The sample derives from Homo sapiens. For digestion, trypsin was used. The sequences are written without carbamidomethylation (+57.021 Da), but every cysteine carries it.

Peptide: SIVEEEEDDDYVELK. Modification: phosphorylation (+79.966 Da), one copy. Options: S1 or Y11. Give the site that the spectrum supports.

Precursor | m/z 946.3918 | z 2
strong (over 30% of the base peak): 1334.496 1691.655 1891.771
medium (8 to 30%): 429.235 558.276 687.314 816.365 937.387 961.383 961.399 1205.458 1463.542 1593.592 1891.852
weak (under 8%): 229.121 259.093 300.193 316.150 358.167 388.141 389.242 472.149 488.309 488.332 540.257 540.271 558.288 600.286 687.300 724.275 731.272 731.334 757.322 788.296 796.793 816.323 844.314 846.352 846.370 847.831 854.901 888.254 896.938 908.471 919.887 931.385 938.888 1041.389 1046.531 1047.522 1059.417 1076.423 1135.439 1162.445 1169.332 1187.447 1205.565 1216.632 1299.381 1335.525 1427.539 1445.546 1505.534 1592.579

For b4 at 429.235, y10 at 1334.496 and y13 at 1691.655, Y11 gives a match and placement on S1 gives none. The peptide is SIVEEEEDDDY[+79.9663]VELK, with the modification on Y11.

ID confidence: 0.99
Fragment ions: 259.093 [int. EE]; 300.193 [b3]; 389.242 [y3]; 429.235 [b4]; 472.149 [int. Y[+79.9663]VE]; 488.309 [y4]; 540.271 [b5-H2O]; 558.276 [b5]; 687.314 [b6]; 731.334 [y5]; 788.296 [y12-NH3++]; 796.793 [y12++]; 816.365 [b7]; 846.370 [y6]; 931.385 [b8]; 937.387 [p-H2O++]; 961.399 [y7]; 1076.423 [y8]; 1187.447 [y9-H2O]; 1205.458 [y9]; 1334.496 [y10]; 1445.546 [y11-H2O]; 1463.542 [y11]; 1592.579 [y12]; 1691.655 [y13]; 1891.771 [p]